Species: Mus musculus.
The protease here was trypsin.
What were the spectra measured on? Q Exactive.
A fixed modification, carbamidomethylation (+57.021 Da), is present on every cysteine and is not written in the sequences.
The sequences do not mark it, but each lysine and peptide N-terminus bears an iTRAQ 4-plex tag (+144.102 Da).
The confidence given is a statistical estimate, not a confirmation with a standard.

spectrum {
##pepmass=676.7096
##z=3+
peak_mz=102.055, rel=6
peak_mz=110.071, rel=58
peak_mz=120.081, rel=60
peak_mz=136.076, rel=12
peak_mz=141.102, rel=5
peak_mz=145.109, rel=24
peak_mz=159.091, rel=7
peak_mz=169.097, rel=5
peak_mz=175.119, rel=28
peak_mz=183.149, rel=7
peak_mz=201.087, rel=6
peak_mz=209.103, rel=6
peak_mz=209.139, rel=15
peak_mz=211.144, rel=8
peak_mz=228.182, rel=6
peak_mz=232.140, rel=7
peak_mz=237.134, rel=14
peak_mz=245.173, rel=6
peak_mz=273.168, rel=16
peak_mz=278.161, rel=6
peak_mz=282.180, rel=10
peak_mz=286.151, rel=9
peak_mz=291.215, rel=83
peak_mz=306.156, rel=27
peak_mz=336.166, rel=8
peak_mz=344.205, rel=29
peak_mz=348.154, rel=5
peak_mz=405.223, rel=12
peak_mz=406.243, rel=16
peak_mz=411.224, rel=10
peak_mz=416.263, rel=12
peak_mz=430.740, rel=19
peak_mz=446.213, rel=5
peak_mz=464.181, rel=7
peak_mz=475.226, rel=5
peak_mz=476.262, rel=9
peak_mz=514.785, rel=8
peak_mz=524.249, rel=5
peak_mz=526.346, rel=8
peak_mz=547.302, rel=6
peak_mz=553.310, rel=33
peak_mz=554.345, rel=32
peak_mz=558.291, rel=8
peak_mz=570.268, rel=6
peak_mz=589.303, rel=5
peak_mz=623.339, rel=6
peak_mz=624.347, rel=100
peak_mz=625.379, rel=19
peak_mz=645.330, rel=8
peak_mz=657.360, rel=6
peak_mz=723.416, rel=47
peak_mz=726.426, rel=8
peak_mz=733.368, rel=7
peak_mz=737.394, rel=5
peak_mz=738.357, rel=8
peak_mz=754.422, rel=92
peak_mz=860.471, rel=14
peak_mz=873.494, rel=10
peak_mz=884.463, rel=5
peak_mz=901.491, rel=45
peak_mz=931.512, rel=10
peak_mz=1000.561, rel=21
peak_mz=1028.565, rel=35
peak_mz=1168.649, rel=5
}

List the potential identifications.
QAPLAEFVPAHVAFDK
Match confidence: 99%
Next best: none

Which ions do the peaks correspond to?
102.055 E immonium, 110.071 H immonium, 120.081 F immonium, 141.102 AP-CO internal, 145.109 intact tag, 169.097 AP internal, 183.149 PL-CO internal, 201.087 AE internal, 209.103 AH internal, 209.139 HV-CO internal, 211.144 PL internal, 237.134 HV internal, 245.173 a(1), 273.168 b(1), 282.180 APL internal, 291.215 y(1), 306.156 PAH internal, 344.205 b(2), 348.154 AEF internal, 405.223 VPAH internal, 406.243 y(2), 411.224 PLAE internal, 430.740 y(6)++, 476.262 PAHVA internal, 514.785 y(8)++, 526.346 a(4), 553.310 y(3), 554.345 b(4), 558.291 PLAEF internal, 624.347 y(4), 625.379 b(5), 657.360 PLAEFV internal, 723.416 y(5), 726.426 a(6), 737.394 b(6)-NH3, 754.422 b(6), 860.471 y(6), 873.494 a(7), 884.463 b(7)-NH3, 901.491 b(7), 931.512 y(7), 1000.561 b(8), 1028.565 y(8), 1168.649 b(10)

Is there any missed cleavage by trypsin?
Missed sites: 0.

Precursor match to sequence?
The calculated m/z is 676.7101, so the error is -0.7 ppm.